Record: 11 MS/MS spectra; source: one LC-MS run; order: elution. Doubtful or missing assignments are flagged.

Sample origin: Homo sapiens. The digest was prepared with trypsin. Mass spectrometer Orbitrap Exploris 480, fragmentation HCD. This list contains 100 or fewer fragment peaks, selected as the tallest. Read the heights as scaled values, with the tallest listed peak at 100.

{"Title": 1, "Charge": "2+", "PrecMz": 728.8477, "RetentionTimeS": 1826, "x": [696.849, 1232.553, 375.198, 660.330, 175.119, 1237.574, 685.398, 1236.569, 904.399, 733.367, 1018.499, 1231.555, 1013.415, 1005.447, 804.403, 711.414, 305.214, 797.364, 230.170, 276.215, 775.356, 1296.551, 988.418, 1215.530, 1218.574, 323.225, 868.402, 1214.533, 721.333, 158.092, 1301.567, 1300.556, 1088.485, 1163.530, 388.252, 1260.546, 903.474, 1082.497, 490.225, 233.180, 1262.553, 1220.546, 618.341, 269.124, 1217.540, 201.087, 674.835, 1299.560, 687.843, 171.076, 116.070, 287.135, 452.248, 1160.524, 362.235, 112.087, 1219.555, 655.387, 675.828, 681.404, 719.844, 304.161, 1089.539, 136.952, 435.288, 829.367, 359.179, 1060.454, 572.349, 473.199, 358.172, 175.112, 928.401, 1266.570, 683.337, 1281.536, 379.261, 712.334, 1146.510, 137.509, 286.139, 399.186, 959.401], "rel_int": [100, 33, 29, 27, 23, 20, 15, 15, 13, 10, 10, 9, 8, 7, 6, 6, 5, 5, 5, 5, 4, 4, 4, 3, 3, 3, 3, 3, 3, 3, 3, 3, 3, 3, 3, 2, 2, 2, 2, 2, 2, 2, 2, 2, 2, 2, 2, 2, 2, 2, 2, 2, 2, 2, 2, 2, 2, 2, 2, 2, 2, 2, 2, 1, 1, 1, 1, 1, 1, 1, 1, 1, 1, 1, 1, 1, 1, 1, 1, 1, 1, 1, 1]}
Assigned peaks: 112.087 -> imm(R-NH3), 158.092 -> y1-NH3+, 175.119 -> y1+, 286.139 -> internal DAV, 287.135 -> y2-NH3+, 304.161 -> y2+, 305.214 -> cleaved tag, 358.172 -> y3-NH3+, 375.198 -> y3+, 452.248 -> b1+, 473.199 -> y4-NH3+, 490.225 -> y4+, 618.341 -> b3-CH4SO+, 660.330 -> y6+, 696.849 -> parent-CH4SO++, 719.844 -> parent-H2O++, 733.367 -> b4-CH4SO+, 775.356 -> y7+, 797.364 -> b4+, 804.403 -> b5-CH4SO+, 868.402 -> b5+, 903.474 -> b6-CH4SO+, 904.399 -> y8+, 988.418 -> y9-NH3+, 1005.447 -> y9+, 1018.499 -> b7-CH4SO+, 1082.497 -> b7+, 1089.539 -> b8-CH4SO+, 1218.574 -> b9-CH4SO+
Peptide call: [+304.2071]-M[+15.9949]TEDAVDAER (99%)
Calculated monoisotopic mass: 1455.6836 Da; From protein: Complement C3 (C3, P01024); Precursor neutral mass: 1455.681 Da

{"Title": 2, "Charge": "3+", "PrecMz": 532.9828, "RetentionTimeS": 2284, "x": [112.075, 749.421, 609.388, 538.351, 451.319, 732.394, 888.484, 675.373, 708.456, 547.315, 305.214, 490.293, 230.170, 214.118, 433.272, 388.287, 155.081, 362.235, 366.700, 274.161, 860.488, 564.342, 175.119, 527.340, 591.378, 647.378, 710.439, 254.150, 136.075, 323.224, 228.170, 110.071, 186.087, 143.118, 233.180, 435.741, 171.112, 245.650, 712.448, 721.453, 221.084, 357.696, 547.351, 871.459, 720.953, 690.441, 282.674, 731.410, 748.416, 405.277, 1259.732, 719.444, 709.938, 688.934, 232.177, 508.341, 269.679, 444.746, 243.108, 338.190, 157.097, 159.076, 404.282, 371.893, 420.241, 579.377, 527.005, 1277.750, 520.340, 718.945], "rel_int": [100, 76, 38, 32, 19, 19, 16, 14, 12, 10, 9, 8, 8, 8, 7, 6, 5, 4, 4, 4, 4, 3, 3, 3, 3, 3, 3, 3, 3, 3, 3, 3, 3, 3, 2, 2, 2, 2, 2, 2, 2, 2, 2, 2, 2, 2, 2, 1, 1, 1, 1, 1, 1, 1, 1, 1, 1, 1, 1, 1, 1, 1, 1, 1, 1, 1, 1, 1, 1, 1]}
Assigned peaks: 269.679 -> y2++, 305.214 -> cleaved tag, 420.241 -> b1+, 435.741 -> b6-H2O++, 444.746 -> b6++, 451.319 -> y1+, 520.340 -> y2-H2O+, 538.351 -> y2+, 690.441 -> y4-H2O+, 708.456 -> y4+, 860.488 -> a6+, 871.459 -> b6-NH3+, 888.484 -> b6+
Peptide call: [+304.2071]-DSPAGRGLSK[+304.2071] as its M+1 isotope (99%)
Calculated monoisotopic mass: 1594.9288 Da; From protein: Innate immunity activator protein (INAVA, Q3KP66); Precursor neutral mass: 1595.927 Da (M+1 peak)

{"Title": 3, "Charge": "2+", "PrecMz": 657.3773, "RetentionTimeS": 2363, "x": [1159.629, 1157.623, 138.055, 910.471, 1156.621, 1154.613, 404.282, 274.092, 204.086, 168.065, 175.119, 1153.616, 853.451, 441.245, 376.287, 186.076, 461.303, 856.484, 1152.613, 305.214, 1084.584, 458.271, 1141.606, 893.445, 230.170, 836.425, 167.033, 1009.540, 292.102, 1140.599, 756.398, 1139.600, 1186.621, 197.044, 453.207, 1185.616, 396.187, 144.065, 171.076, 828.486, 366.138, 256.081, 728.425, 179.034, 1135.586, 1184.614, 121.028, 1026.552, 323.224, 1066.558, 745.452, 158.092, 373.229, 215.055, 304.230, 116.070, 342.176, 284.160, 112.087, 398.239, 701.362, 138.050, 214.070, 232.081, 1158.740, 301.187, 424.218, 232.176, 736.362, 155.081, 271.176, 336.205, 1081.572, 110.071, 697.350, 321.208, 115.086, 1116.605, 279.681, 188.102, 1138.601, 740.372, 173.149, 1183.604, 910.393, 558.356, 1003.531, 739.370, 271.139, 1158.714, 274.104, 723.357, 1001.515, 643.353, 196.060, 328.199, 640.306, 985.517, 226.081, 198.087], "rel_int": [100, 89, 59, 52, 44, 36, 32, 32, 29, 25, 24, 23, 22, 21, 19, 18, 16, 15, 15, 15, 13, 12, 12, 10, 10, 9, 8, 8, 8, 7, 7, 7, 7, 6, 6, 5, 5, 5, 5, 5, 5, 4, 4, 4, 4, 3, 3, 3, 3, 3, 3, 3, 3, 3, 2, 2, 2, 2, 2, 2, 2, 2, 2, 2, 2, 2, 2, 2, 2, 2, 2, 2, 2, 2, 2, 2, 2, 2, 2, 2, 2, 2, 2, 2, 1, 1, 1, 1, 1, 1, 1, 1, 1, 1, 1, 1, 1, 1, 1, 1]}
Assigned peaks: 112.087 -> imm(R-NH3), 158.092 -> y1-NH3+, 175.119 -> y1+, 271.176 -> y2-NH3+, 284.160 -> internal P[+15.9949]GL, 305.214 -> cleaved tag, 328.199 -> y3-NH3+, 376.287 -> a1+, 396.187 -> internal PP[+15.9949]GQ, 404.282 -> b1+, 441.245 -> y4-NH3+, 458.271 -> y4+, 461.303 -> b2+, 558.356 -> b3+, 643.353 -> y6+, 728.425 -> b5+, 739.370 -> y7-NH3+, 756.398 -> y7+, 828.486 -> a6+, 836.425 -> y8-NH3+, 853.451 -> y8+, 856.484 -> b6+, 893.445 -> y9-NH3+, 910.471 -> y9+, 1026.552 -> b8+
Peptide call: [+304.2071]-VGPP[+15.9949]GQP[+15.9949]GLR (75%)
Precursor neutral mass: 1312.740 Da

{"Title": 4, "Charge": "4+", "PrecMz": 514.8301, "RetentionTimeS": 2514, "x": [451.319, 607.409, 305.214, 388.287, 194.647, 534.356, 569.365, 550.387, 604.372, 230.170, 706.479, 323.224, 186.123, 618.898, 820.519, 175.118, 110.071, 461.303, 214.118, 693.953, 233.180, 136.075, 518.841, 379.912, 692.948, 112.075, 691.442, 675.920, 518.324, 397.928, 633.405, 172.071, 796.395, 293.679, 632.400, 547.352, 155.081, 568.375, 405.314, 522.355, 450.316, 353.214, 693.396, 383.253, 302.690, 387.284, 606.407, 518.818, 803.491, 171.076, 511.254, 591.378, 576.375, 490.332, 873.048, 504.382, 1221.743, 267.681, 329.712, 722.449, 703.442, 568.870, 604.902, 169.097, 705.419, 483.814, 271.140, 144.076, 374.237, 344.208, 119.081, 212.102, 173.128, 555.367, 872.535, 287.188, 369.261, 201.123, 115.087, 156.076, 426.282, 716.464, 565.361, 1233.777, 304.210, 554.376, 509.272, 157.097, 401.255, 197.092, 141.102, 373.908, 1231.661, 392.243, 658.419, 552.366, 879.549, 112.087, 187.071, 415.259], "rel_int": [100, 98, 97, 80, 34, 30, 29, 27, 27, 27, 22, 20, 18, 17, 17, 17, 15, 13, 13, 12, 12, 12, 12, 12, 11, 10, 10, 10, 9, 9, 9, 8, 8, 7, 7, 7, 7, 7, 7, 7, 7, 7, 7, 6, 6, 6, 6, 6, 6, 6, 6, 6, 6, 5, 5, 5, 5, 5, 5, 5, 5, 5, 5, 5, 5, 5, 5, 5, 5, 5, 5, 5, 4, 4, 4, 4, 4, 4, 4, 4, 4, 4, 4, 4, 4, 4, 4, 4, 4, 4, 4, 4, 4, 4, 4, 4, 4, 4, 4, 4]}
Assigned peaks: 267.681 -> b2++, 271.140 -> internal NVG, 287.188 -> b3-H2O++, 304.210 -> y3++, 305.214 -> cleaved tag, 344.208 -> b4-H2O++, 353.214 -> b4++, 379.912 -> b5+++, 451.319 -> y1+, 534.356 -> b2+, 550.387 -> y2+, 569.365 -> b5++, 591.378 -> b3+, 604.372 -> internal K[+304.2071]GN, 607.409 -> y3+, 618.898 -> b6++, 675.920 -> b7++, 703.442 -> internal GNK[+304.2071]V, 705.419 -> b4+, 706.479 -> y4+, 820.519 -> y5+
Peptide call: TK[+304.2071]GNK[+304.2071]VNVGVK[+304.2071] (99%)
Calculated monoisotopic mass: 2055.2986 Da; From protein: Calponin-1 (CNN1, P51911); Precursor neutral mass: 2055.291 Da

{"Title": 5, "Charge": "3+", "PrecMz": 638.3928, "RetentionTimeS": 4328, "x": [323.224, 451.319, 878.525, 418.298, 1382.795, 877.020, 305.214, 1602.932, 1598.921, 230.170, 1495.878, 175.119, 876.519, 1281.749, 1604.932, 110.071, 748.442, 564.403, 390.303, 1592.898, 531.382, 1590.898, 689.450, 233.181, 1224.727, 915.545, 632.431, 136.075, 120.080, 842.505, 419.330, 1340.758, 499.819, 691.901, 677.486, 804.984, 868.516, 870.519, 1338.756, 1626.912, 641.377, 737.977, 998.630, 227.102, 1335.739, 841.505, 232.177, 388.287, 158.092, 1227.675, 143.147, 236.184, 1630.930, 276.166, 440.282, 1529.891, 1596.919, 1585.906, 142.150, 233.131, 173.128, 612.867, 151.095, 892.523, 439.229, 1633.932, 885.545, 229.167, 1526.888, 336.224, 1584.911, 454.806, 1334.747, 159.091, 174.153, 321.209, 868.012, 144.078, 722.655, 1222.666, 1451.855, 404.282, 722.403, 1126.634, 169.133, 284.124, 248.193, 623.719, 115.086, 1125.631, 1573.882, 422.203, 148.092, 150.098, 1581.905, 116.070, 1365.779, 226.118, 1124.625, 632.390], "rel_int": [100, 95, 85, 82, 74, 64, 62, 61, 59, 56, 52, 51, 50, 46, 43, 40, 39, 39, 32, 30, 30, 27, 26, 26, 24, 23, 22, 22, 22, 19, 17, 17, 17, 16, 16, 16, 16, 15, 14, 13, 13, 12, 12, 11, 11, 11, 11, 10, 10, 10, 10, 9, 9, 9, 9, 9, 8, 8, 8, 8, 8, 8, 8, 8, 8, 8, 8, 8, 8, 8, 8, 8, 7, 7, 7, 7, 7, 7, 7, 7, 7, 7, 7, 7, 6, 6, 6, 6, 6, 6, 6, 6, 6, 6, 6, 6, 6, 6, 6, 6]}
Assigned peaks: none
Peptide call: unidentified
Precursor neutral mass: 1912.157 Da

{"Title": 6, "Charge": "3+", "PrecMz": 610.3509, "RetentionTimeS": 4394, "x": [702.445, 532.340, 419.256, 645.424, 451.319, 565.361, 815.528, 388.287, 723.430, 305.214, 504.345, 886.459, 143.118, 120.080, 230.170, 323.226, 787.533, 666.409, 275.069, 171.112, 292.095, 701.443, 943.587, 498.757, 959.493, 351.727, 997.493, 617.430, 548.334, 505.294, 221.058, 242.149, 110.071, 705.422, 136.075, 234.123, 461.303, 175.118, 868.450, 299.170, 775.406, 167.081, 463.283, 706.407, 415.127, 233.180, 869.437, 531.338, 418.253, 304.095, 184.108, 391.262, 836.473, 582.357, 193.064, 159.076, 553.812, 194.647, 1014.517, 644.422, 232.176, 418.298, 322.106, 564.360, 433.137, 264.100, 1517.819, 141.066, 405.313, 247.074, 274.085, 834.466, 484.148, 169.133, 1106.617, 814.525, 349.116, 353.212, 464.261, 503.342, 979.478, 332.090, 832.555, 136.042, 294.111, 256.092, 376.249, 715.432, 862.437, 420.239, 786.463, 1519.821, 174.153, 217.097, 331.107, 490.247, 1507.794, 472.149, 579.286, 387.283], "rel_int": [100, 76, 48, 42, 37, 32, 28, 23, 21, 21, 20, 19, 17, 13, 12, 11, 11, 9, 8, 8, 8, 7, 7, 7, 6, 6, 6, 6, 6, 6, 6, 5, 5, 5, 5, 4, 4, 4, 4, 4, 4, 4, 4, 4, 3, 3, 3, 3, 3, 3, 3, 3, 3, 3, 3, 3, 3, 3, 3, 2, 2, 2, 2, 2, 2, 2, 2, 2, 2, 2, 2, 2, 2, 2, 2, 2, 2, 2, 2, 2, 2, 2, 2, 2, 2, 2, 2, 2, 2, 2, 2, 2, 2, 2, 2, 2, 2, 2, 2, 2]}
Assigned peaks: 141.066 -> internal GT-H2O, 143.118 -> internal IG-CO, 159.076 -> internal GT, 171.112 -> internal IG, 193.064 -> internal M[+31.9898]G-CO, 221.058 -> internal M[+31.9898]G, 242.149 -> internal LQ, 264.100 -> internal QM[+31.9898]-CO, 292.095 -> internal QM[+31.9898], 299.170 -> internal GLQ, 304.095 -> internal M[+31.9898]GT-H2O, 305.214 -> cleaved tag, 322.106 -> internal M[+31.9898]GT, 349.116 -> internal QM[+31.9898]G, 353.212 -> y4-H2O++, 391.262 -> a1+, 419.256 -> b1+, 451.319 -> y1+, 498.757 -> y6-H2O++, 504.345 -> a2+, 532.340 -> b2+, 548.334 -> y2-NH3+, 565.361 -> y2+, 617.430 -> a3+, 645.424 -> b3+, 666.409 -> y3+, 702.445 -> b4+, 705.422 -> y4-H2O+, 706.407 -> y4-NH3+, 723.430 -> y4+, 787.533 -> a5+, 815.528 -> b5+, 868.450 -> y5-H2O+, 869.437 -> y5-NH3+, 886.459 -> y5+, 943.587 -> b6+, 997.493 -> y6-NH3+, 1014.517 -> y6+, 1106.617 -> b7+
Peptide call: [+304.2071]-NIIGLQM[+31.9898]GTNK[+304.2071] (90%)
Calculated monoisotopic mass: 1828.0374 Da; From protein: Calponin-1 (CNN1, P51911); Precursor neutral mass: 1828.031 Da

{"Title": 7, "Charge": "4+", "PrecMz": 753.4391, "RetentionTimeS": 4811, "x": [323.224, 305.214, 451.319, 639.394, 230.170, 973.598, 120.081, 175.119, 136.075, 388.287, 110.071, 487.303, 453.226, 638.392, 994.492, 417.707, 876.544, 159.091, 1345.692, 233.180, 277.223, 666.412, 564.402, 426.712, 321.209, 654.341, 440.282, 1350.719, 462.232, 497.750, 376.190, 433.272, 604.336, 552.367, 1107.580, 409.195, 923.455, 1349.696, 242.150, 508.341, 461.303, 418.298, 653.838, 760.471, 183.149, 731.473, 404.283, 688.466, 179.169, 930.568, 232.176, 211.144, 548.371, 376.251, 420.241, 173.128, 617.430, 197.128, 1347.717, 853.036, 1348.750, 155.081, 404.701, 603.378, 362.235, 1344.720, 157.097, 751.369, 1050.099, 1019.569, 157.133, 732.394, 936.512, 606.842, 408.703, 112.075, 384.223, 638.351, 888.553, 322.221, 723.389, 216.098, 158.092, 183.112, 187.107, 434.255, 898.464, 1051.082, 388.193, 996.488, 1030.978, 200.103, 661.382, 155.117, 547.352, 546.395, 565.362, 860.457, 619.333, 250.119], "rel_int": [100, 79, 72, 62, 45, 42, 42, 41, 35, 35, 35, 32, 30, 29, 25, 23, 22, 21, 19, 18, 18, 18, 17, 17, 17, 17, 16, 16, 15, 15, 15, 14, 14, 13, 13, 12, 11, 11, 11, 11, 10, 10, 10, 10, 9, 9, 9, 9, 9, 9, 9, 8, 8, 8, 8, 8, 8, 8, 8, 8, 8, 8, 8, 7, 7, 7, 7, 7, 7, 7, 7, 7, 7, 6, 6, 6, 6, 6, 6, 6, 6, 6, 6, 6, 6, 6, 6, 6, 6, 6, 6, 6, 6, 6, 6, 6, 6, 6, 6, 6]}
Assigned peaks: 305.214 -> cleaved tag, 433.272 -> b1+, 451.319 -> y1+, 487.303 -> y6++, 552.367 -> y2+, 604.336 -> b3+, 666.412 -> y3+, 751.369 -> b4+, 760.471 -> y8++, 876.544 -> y5+, 923.455 -> b6+, 973.598 -> y6+, 994.492 -> b7+, 1107.580 -> b8+
Peptide call: [+304.2071]-QGNM[+15.9949]TAALQAALK[+304.2071]NPPINTK[+304.2071] as its M+1 isotope (98%)
Calculated monoisotopic mass: 3008.7263 Da; From protein: Actin-related protein 2/3 complex subunit 5 (ARPC5, O15511); Precursor neutral mass: 3009.727 Da (M+1 peak)

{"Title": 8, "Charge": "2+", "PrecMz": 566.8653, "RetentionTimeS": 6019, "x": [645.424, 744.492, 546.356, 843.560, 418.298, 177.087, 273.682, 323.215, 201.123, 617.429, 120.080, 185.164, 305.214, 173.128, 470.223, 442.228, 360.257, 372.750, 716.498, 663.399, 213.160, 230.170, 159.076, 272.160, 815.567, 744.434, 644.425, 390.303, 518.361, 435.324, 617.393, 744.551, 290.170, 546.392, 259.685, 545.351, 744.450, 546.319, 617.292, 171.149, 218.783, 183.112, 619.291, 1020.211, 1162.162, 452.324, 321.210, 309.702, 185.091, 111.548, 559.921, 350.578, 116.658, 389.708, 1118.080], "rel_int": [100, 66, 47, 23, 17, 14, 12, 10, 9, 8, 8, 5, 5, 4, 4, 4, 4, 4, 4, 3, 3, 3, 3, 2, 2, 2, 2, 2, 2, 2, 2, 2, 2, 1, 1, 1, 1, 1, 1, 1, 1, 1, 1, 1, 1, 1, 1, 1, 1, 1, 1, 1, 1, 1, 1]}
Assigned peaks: 159.076 -> y2-H2O+, 173.128 -> internal LS-CO, 177.087 -> y2+, 183.112 -> internal LS-H2O, 185.164 -> internal VL-CO, 201.123 -> internal LS, 213.160 -> internal VL, 272.160 -> y3-H2O+, 290.170 -> y3+, 305.214 -> cleaved tag, 390.303 -> a1+, 418.298 -> b1+, 518.361 -> a2+, 546.356 -> b2+, 617.429 -> a3+, 645.424 -> b3+, 716.498 -> a4+, 744.492 -> b4+, 815.567 -> a5+, 843.560 -> b5+
Peptide call: [+304.2071]-IQVVVLSA (99%)
Calculated monoisotopic mass: 1131.7188 Da; From protein: Basement membrane-specific heparan sulfate proteoglycan core protein (HSPG2, P98160); Precursor neutral mass: 1131.716 Da

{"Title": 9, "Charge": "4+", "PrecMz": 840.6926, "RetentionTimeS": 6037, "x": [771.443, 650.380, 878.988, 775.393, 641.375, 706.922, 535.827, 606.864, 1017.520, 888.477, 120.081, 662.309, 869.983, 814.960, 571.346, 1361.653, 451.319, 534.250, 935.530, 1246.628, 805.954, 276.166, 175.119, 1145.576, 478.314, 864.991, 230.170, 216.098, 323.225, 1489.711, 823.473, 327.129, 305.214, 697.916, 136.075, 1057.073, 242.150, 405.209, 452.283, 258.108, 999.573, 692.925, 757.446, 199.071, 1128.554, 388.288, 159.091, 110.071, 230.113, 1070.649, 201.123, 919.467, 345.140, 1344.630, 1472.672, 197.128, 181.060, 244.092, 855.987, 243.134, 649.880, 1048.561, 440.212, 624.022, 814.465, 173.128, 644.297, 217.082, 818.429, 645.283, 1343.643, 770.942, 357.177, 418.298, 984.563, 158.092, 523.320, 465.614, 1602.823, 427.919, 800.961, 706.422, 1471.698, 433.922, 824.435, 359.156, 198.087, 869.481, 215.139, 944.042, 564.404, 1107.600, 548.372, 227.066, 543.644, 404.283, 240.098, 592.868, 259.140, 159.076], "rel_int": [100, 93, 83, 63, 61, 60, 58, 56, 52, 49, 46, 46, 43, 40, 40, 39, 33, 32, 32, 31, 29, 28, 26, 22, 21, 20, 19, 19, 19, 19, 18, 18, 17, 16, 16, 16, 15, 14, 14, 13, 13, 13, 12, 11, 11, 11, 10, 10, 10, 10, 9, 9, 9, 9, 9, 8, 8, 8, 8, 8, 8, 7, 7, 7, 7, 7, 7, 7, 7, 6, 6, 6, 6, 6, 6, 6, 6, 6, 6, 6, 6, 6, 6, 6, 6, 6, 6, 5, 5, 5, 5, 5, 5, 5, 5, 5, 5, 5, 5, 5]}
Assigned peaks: 120.081 -> imm(F), 158.092 -> y1-NH3+, 159.076 -> internal AS, 173.128 -> internal SL-CO, 175.119 -> y1+, 198.087 -> internal SQ-H2O, 199.071 -> internal ES-H2O, 201.123 -> internal SL, 215.139 -> internal LE-CO, 216.098 -> internal SQ, 217.082 -> internal ES, 230.113 -> internal TQ, 240.098 -> internal QE-H2O, 242.150 -> internal QL, 243.134 -> internal LE, 244.092 -> internal QD, 258.108 -> internal QE, 259.140 -> y2-NH3+, 276.166 -> y2+, 305.214 -> cleaved tag, 327.129 -> internal ESQ-H2O, 345.140 -> internal ESQ, 357.177 -> internal LQD, 359.156 -> internal TQE, 405.209 -> y3+, 452.283 -> b1+, 478.314 -> b3++, 523.320 -> b2+, 534.250 -> y4+, 535.827 -> b4++, 571.346 -> b5++, 606.864 -> b6++, 641.375 -> b7-H2O++, 644.297 -> y5-H2O+, 645.283 -> y5-NH3+, 650.380 -> b7++, 662.309 -> y5+, 697.916 -> b8-H2O++, 706.922 -> b8++, 771.443 -> b9++, 775.393 -> y6+, 805.954 -> b10-H2O++, 814.960 -> b10++, 869.983 -> b11-H2O++, 878.988 -> b11++, 888.477 -> y7+, 935.530 -> b12++, 1017.520 -> y8+, 1048.561 -> b14-NH3++, 1057.073 -> b14++, 1070.649 -> b4+, 1107.600 -> b15++, 1128.554 -> y9-NH3+, 1145.576 -> y9+, 1246.628 -> y10+, 1343.643 -> y11-H2O+, 1344.630 -> y11-NH3+, 1361.653 -> y11+, 1471.698 -> y12-H2O+, 1472.672 -> y12-NH3+, 1489.711 -> y12+
Peptide call: [+304.2071]-FAK[+304.2071]DAASLESQLQDTQELLQEETR as its M+1 isotope (99%)
Calculated monoisotopic mass: 3357.7549 Da; From protein: Myosin-10 (MYH10, P35580); Precursor neutral mass: 3358.741 Da (M+1 peak)

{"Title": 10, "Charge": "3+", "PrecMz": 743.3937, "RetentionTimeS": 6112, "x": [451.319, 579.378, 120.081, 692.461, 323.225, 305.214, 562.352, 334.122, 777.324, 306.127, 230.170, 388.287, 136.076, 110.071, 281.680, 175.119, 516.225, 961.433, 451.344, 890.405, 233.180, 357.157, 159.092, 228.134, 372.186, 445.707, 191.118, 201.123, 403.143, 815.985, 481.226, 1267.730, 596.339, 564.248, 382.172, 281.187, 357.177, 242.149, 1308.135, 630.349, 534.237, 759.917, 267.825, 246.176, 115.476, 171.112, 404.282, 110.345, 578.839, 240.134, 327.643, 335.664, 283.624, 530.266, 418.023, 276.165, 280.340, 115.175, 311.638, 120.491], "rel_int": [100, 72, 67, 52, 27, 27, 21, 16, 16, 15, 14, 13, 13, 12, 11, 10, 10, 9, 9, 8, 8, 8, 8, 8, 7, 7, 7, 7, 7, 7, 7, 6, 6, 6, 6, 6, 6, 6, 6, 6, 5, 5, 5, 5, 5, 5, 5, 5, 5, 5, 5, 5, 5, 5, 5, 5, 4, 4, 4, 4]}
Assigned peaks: 120.081 -> imm(F), 159.092 -> imm(W), 171.112 -> internal GL, 201.123 -> internal SI, 228.134 -> internal NI, 242.149 -> internal LQ, 281.680 -> y2-NH3++, 305.214 -> cleaved tag, 306.127 -> a2+, 334.122 -> b2+, 357.157 -> b3-CH4SO+, 357.177 -> internal IEN, 403.143 -> b3-H2O+, 451.319 -> y1+, 516.225 -> b4-H2O+, 534.237 -> b4+, 562.352 -> y2-NH3+, 579.378 -> y2+, 692.461 -> y3+, 777.324 -> b6+, 890.405 -> b7+, 1267.730 -> y10+
Peptide call: M[+15.9949]WSIENIAFGSGGGLLQK[+304.2071] (70%); alternatively MW[+15.9949]SIENIAFGSGGGLLQK[+304.2071] (15%)
The peaks do not settle the modification site.
From protein: Nicotinamide phosphoribosyltransferase (NAMPT, P43490); Precursor neutral mass: 2227.159 Da

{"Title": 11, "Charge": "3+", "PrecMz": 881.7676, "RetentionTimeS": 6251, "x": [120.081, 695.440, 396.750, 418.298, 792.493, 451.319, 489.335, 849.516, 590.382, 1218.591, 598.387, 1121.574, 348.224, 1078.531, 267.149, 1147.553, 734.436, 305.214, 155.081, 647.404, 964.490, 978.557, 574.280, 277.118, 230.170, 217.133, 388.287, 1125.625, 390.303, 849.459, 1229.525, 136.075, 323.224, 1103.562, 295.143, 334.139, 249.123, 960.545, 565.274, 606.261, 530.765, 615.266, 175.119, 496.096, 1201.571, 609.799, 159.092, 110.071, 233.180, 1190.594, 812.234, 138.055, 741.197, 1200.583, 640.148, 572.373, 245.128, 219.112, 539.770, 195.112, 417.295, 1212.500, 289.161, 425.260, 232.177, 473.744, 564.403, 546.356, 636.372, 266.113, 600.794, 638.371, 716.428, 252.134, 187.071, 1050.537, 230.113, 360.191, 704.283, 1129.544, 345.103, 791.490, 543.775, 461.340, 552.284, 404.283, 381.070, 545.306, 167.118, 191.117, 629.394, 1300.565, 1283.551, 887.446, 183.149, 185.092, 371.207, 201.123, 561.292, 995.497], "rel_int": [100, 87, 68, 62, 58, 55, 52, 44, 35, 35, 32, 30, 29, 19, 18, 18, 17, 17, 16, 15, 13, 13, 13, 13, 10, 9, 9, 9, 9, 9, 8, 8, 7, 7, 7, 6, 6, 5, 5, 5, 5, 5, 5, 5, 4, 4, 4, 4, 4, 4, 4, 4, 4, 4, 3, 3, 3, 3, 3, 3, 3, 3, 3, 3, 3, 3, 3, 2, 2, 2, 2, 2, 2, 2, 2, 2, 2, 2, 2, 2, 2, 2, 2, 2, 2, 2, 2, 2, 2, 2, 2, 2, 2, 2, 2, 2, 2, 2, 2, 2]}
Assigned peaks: 120.081 -> imm(F), 155.081 -> internal GP, 167.118 -> internal PP-CO, 187.071 -> internal EG, 191.117 -> internal AF-CO, 195.112 -> internal PP, 217.133 -> internal PF-CO, 219.112 -> internal AF, 230.113 -> internal ATG, 245.128 -> internal PF, 249.123 -> internal FE-CO, 252.134 -> internal GPP, 267.149 -> internal FF-CO, 277.118 -> internal FE, 295.143 -> internal FF, 305.214 -> cleaved tag, 334.139 -> internal FEG, 345.103 -> internal DDN, 348.224 -> y3++, 381.070 -> internal DNC[+47.9847], 390.303 -> a1+, 396.750 -> y4++, 418.298 -> b1+, 425.260 -> y5++, 451.319 -> y1+, 461.340 -> a2+, 489.335 -> b2+, 496.096 -> internal DDNC[+47.9847], 572.373 -> b3-H2O+, 590.382 -> b3+, 598.387 -> y2+, 629.394 -> b4-H2O+, 647.404 -> b4+, 695.440 -> y3+, 716.428 -> b5-H2O+, 734.436 -> b5+, 792.493 -> y4+, 849.459 -> b6+, 849.516 -> y5+, 960.545 -> y6-H2O+, 964.490 -> b7+, 978.557 -> y6+, 1050.537 -> a8+, 1078.531 -> b8+, 1125.625 -> y7+, 1212.500 -> b9-NH3+, 1229.525 -> b9+, 1300.565 -> b10+
Peptide call: [+304.2071]-LATGSDDNC[+47.9847]AAFFEGPPFK[+304.2071] (90%)
Calculated monoisotopic mass: 2642.2820 Da; From protein: WD repeat-containing protein 1 (WDR1, O75083); Precursor neutral mass: 2642.281 Da